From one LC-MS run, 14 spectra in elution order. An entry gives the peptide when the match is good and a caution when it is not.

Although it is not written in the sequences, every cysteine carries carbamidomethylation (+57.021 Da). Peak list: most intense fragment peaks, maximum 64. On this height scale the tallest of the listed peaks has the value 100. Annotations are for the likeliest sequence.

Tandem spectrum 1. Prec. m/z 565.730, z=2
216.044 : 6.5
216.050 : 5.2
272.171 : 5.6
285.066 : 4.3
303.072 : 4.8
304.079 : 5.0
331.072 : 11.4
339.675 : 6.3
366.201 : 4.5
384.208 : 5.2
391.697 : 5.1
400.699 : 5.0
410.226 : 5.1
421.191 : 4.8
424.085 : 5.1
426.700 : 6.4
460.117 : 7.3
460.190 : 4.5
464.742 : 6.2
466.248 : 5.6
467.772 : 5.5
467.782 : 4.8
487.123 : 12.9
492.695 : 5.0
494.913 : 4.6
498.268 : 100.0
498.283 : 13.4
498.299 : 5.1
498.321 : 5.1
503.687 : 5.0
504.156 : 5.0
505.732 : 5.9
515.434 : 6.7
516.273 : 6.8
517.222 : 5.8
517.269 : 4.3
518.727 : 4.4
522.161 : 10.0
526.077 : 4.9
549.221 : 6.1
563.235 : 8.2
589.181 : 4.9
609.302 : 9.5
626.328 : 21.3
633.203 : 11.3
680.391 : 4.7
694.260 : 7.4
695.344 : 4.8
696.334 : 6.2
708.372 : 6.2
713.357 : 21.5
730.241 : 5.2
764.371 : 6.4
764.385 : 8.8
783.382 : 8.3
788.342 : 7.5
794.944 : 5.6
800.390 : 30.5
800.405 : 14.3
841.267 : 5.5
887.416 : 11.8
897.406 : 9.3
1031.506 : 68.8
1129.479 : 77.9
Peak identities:
216.04  a1
272.17  y2
303.07  a2
331.07  b2
391.70  y7-H2O²⁺
400.70  y7²⁺
487.12  b4-H2O
498.27  y4
609.30  y5-NH3
626.33  y5
633.20  b5
695.34  y6-H2O
696.33  y6-NH3
713.36  y6
730.24  b6
800.39  y7
841.27  b7-H2O
887.42  y8
ID: Y(+79.97)SSSQPEPR, 0.98
PTMs: phosphorylation on Y1; Calculated monoisotopic mass: 1129.4441 Da; Measured neutral mass: 1129.445 Da

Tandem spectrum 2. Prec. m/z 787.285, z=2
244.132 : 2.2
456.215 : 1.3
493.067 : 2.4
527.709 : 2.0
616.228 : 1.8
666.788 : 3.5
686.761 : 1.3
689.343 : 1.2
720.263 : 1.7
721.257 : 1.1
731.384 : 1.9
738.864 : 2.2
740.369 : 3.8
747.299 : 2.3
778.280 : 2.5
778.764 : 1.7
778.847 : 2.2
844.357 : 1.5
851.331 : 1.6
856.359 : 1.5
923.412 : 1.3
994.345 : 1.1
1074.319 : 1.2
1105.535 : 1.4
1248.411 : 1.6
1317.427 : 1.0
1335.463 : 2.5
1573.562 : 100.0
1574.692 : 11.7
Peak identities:
244.13  y2-NH3
720.26  y5
778.28  precursor-H2O²⁺
778.76  precursor-NH3²⁺
1074.32  y7-H2O
1248.41  y9
1317.43  y10-H2O
1335.46  y10
1573.56  precursor
ID: THSGVEY(+79.97)SEY(+79.97)NK, 0.50 or THSGVEY(+79.97)S(+79.97)EYNK, 0.35
Localization is not certain.
Measured neutral mass: 1572.555 Da

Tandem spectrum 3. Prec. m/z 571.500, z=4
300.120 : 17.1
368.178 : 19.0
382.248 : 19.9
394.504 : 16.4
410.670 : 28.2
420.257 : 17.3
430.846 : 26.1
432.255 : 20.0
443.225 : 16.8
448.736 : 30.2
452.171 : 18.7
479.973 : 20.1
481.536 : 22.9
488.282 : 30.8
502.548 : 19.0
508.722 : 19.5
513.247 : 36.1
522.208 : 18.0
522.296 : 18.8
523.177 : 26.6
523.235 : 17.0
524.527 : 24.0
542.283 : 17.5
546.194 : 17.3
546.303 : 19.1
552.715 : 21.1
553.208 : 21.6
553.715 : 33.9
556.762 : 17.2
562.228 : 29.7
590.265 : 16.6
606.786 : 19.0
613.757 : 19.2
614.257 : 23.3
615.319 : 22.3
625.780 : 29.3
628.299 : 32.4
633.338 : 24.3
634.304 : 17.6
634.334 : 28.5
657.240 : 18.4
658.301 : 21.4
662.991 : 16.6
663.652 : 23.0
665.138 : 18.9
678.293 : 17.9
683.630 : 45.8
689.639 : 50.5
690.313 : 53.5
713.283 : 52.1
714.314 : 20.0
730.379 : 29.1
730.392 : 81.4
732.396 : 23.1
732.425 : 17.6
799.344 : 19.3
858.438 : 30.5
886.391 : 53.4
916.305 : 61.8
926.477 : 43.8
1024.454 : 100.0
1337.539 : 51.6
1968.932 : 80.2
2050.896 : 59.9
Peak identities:
300.12  internal PSD
432.26  y4
508.72  b9-NH3²⁺
542.28  y10²⁺
546.30  y5
615.32  y6-H2O
625.78  y11²⁺
633.34  y6
689.64  y18³⁺
713.28  b12²⁺
730.38  y7
858.44  y8
1968.93  y18-H3PO4
ID: SEPSDHSRHS(+79.97)PQQPSNGSLR, 0.55 or S(+79.97)EPSDHSRHSPQQPSNGSLR, 0.15 or SEPS(+79.97)DHSRHSPQQPSNGSLR, 0.10 or SEPSDHS(+79.97)RHSPQQPSNGSLR, 0.10
Localization is not certain.
Measured neutral mass: 2281.971 Da

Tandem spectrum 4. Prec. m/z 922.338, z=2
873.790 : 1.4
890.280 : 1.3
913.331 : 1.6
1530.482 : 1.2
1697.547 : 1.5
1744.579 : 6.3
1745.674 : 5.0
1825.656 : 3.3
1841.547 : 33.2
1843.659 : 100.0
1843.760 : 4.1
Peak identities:
913.33  precursor-H2O²⁺
1697.55  b13
1843.66  precursor
ID: Y(+79.97)Y(+79.97)LHDDREGEGSDK, 0.25 or YY(+79.97)LHDDREGEGS(+79.97)DK, 0.20 or Y(+79.97)YLHDDREGEGS(+79.97)DK, 0.10
Localization is not certain.
Measured neutral mass: 1842.661 Da

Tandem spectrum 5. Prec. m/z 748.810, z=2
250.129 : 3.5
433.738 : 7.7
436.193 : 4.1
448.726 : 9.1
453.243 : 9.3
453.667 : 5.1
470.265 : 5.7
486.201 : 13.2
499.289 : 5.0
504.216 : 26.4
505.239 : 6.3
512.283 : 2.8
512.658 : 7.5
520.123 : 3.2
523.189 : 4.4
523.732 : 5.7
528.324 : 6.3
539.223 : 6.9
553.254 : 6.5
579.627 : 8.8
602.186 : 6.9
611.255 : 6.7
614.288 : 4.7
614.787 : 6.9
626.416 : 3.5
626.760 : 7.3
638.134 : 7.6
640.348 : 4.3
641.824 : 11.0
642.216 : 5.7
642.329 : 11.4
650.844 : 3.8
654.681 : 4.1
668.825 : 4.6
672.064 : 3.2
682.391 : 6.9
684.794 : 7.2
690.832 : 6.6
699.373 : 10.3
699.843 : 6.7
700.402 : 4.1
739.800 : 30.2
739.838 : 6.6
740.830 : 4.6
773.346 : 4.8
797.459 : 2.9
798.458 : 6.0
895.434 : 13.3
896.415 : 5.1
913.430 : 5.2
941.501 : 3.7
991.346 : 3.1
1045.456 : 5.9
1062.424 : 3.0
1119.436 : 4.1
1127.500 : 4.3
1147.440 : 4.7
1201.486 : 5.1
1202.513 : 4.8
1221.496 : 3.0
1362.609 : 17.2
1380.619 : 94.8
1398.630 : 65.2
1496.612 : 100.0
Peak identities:
504.22  b5-H3PO4
602.19  b5
614.29  y5
626.76  b12-H3PO4²⁺
700.40  y7-H3PO4
739.80  precursor-H2O²⁺
797.46  y8-H3PO4
895.43  y8
1062.42  y9
1119.44  y10
1496.61  precursor
ID: EFTGS(+79.97)PPSSAT(+79.97)KK, 0.45 or EFTGS(+79.97)PPSS(+79.97)ATKK, 0.35 or EFT(+79.97)GSPPSSAT(+79.97)KK, 0.05
Localization is not certain.
Measured neutral mass: 1495.605 Da

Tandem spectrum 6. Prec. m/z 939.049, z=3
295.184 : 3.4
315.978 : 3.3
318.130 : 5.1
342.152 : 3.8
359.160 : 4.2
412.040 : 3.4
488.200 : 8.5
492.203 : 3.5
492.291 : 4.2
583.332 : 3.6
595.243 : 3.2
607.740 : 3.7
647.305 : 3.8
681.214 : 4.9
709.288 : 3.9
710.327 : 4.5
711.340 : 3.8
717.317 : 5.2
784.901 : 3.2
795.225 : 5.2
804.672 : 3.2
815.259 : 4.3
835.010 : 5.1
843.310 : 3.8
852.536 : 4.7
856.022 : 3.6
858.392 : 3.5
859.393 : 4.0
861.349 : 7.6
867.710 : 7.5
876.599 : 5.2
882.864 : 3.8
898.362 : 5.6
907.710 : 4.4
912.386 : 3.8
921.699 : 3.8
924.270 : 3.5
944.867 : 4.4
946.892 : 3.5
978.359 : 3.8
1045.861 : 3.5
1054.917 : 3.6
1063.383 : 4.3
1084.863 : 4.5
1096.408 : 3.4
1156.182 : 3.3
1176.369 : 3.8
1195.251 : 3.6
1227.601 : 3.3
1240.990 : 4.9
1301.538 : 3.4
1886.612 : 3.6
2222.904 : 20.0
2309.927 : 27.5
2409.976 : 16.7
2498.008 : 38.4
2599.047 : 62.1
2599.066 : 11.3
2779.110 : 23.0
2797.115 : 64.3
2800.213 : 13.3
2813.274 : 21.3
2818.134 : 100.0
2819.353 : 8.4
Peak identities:
318.13  b3
488.20  b5-H2O
710.33  y13²⁺
946.89  y16²⁺
1240.99  y22-NH3²⁺
2222.90  y19
2309.93  y20
2498.01  y22
2599.05  y23
ID: SETSTSDNTETY(+79.97)QENTSSSGHPTFK, 0.80
Measured neutral mass: 2814.125 Da

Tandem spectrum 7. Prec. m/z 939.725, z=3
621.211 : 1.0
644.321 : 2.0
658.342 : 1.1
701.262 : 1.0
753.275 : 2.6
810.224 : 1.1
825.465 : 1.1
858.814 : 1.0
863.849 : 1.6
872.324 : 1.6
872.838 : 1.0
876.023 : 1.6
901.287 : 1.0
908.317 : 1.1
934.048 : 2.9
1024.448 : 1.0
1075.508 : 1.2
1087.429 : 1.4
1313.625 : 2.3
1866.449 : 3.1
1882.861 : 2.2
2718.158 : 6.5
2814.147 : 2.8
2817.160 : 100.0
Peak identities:
644.32  y6
872.32  b16²⁺
934.05  precursor-NH3³⁺
1087.43  b21²⁺
1313.63  y14
2817.16  precursor
ID: RKSEDGT(+79.97)PAEDGT(+79.97)PAATGGSQPPSMGR, 0.30 or RKS(+79.97)EDGTPAEDGT(+79.97)PAATGGSQPPSMGR, 0.15 or RKS(+79.97)EDGT(+79.97)PAEDGTPAATGGSQPPSMGR, 0.10
Localization is not certain.
Measured neutral mass: 2816.153 Da

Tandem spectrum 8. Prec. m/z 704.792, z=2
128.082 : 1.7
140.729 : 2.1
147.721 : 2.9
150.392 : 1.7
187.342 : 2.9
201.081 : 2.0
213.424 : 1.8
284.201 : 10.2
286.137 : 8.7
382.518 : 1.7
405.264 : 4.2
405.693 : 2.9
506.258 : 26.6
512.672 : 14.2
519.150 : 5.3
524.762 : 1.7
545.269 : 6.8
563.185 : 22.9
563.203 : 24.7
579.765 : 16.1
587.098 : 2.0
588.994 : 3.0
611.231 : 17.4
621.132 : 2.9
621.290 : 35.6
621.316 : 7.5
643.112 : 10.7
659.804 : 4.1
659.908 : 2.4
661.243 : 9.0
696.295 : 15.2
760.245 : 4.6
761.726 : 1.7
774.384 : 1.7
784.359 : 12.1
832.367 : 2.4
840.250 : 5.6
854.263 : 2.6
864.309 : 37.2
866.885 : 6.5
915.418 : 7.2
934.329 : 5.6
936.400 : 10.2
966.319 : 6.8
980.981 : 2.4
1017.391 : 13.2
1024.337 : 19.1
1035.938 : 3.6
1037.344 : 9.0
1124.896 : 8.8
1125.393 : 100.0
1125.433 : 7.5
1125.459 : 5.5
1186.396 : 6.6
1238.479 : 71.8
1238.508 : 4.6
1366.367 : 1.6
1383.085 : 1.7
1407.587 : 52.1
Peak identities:
284.20  b3
506.26  y4
512.67  y7²⁺
545.27  b5
563.20  y8²⁺
611.23  y9-NH3²⁺
621.29  y5
864.31  y6
1024.34  y7
1125.39  y8
1238.48  y9
ID: AVITCY(+79.97)DTETR, 0.99
PTMs: phosphorylation on Y6; Calculated monoisotopic mass: 1407.5741 Da; Measured neutral mass: 1407.569 Da

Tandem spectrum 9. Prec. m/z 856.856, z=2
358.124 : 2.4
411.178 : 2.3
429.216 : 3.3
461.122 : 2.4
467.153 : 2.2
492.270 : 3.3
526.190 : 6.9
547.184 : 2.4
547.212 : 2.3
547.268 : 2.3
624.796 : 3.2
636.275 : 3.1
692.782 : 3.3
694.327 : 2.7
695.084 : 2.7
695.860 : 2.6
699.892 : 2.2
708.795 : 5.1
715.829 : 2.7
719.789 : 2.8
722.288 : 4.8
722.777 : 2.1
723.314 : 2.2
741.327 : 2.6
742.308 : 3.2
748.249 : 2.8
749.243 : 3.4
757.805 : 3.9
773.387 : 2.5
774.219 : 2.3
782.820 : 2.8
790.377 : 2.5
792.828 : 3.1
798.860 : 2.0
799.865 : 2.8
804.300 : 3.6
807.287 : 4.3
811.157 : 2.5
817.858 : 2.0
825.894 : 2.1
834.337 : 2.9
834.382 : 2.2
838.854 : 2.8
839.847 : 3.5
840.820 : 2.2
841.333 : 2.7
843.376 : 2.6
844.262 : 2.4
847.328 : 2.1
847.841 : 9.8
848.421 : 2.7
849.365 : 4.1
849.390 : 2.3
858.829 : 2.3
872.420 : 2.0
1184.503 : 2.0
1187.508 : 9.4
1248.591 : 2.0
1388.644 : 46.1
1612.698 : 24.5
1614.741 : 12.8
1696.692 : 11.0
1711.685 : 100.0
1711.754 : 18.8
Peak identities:
526.19  b4
547.18  y3
847.84  precursor-H2O²⁺
1187.51  y9
ID: ESKT(+79.97)PPPYSVY(+79.97)ER, 0.25 or ESKT(+79.97)PPPY(+79.97)SVYER, 0.20 or ESKT(+79.97)PPPYS(+79.97)VYER, 0.10
Localization is not certain.
Measured neutral mass: 1711.697 Da

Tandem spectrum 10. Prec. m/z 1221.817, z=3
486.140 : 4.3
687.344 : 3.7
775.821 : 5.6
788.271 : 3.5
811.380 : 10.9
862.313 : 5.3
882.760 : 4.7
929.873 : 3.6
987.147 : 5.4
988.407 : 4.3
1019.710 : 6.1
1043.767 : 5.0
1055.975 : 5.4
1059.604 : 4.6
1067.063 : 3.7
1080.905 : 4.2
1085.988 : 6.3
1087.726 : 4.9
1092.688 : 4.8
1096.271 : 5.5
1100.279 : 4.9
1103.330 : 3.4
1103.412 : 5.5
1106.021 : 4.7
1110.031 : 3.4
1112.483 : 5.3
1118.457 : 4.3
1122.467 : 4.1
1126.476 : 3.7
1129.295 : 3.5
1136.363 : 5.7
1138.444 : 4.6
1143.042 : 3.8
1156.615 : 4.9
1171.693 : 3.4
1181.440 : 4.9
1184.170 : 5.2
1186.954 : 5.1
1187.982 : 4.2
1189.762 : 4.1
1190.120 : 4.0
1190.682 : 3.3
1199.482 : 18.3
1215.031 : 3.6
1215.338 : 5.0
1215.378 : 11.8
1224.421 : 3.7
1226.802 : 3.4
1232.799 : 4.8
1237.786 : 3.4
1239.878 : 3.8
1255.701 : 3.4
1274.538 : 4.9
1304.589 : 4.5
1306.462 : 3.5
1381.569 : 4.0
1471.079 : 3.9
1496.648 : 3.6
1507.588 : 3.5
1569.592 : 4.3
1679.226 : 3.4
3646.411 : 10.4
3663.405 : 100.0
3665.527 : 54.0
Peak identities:
486.14  b4
775.82  y14²⁺
788.27  b7
811.38  y8
1122.47  y21²⁺
1199.48  y23²⁺
1381.57  y26²⁺
1507.59  b14
ID: QGGY(+79.97)SQSNYNSPGSGQNYSGPPSSY(+79.97)QSSQGGYGR, 0.35 or QGGY(+79.97)SQSNYNSPGSGQNYSGPPSS(+79.97)YQSSQGGYGR, 0.05
Localization is not certain.
Measured neutral mass: 3662.429 Da

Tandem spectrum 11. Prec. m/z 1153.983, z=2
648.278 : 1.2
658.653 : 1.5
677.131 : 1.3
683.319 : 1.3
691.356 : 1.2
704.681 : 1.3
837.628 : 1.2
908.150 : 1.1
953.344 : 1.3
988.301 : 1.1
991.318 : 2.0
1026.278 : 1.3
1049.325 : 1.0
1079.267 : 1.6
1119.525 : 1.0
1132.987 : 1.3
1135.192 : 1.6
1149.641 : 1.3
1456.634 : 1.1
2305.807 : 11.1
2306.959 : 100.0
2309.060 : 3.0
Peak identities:
648.28  b9-H2O
691.36  y7
2306.96  precursor
ID: GPGPEGGGGGSY(+79.97)FSGQGSDTGASLK, 0.20 or GPGPEGGGGGSYFS(+79.97)GQGSDTGASLK, 0.15 or GPGPEGGGGGSYFSGQGS(+79.97)DTGASLK, 0.10 or GPGPEGGGGGS(+79.97)YFSGQGSDTGASLK, 0.10
Localization is not certain.
Measured neutral mass: 2305.951 Da

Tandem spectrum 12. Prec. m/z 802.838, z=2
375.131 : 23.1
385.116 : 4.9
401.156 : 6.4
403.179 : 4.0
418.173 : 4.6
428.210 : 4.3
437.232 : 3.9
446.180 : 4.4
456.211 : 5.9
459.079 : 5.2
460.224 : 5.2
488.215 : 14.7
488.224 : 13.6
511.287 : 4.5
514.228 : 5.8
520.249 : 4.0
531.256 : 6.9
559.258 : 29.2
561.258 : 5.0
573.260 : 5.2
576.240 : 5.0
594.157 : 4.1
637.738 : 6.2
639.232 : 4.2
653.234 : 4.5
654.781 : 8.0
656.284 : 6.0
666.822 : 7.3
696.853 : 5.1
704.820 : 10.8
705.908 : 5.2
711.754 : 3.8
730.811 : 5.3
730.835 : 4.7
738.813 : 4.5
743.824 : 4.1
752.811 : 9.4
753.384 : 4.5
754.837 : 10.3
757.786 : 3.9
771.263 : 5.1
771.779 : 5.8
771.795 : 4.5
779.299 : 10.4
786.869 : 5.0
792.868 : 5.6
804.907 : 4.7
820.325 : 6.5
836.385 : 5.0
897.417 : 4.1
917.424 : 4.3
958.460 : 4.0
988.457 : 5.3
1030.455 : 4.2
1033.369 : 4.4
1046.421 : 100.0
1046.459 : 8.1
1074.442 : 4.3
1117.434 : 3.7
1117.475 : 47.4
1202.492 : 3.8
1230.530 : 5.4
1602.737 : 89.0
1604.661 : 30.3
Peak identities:
375.13  b3
460.22  a4
488.22  b4
559.26  b5
820.33  y6
1046.42  y8
1117.48  y9
1230.53  y10
1604.66  precursor
ID: MDQIAPESDY(+79.97)SLR, 0.90
PTMs: phosphorylation on Y10; Calculated monoisotopic mass: 1603.6589 Da; Measured neutral mass: 1603.661 Da

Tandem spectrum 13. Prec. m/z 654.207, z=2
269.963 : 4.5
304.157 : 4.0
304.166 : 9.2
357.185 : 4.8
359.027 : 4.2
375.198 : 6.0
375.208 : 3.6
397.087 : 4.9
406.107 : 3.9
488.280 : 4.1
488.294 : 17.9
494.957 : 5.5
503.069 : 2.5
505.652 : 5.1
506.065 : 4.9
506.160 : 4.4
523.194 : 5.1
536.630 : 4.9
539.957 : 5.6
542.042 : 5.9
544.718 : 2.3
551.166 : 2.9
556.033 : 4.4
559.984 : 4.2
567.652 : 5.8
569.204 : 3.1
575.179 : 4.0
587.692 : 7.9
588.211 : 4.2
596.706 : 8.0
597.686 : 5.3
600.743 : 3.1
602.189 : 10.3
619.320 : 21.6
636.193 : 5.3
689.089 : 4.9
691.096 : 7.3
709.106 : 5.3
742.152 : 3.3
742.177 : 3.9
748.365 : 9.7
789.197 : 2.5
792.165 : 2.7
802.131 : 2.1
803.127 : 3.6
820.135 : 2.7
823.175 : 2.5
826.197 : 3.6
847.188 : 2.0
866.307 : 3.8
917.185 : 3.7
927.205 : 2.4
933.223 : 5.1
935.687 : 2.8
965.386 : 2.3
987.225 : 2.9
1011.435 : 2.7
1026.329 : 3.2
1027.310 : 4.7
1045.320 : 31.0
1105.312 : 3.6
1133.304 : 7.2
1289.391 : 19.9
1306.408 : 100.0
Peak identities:
304.17  y2
1105.31  y7
1133.30  b8
ID: MAY(+79.97)EY(+79.97)ADER, 0.90
PTMs: phosphorylation on Y3 and phosphorylation on Y5; Calculated monoisotopic mass: 1306.3978 Da; Measured neutral mass: 1306.399 Da

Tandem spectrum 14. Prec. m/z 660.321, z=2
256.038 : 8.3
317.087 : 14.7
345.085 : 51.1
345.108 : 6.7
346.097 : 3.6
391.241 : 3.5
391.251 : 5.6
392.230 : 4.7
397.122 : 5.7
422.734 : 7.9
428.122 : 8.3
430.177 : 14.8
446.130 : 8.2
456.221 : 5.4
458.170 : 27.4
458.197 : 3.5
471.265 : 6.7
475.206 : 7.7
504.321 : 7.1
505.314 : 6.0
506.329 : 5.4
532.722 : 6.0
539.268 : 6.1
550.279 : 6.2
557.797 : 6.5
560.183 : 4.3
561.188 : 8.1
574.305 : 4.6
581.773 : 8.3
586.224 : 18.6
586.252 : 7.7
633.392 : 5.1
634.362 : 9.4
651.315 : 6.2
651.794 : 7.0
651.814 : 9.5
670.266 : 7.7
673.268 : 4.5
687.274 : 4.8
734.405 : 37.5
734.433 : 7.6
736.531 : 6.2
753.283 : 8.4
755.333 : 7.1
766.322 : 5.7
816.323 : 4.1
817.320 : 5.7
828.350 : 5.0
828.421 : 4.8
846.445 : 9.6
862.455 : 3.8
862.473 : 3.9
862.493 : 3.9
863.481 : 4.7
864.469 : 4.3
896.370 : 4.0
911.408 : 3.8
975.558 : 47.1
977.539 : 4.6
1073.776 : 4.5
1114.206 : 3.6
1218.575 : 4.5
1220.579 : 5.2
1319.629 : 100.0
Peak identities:
317.09  a2
345.09  b2
391.24  y3
422.73  y7-H2O²⁺
430.18  a3
458.17  b3
504.32  y4
586.22  b4
651.32  precursor-H2O²⁺
651.81  precursor-NH3²⁺
687.27  b5
734.41  y6
816.32  b6
862.47  y7
911.41  b7-H2O
975.56  y8
1218.58  y9
1319.63  precursor
ID: TY(+79.97)IQTELPFK, 0.99
PTMs: phosphorylation on Y2; Calculated monoisotopic mass: 1318.6210 Da; Measured neutral mass: 1318.627 Da

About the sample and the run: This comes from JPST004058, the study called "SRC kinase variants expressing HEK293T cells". Organism(s): Homo sapiens. Sample conditions: strain: HEK293T; material: cell lysate; extract: TiO2 phosphopeptide enrichment. Enzyme used for proteolysis: trypsin.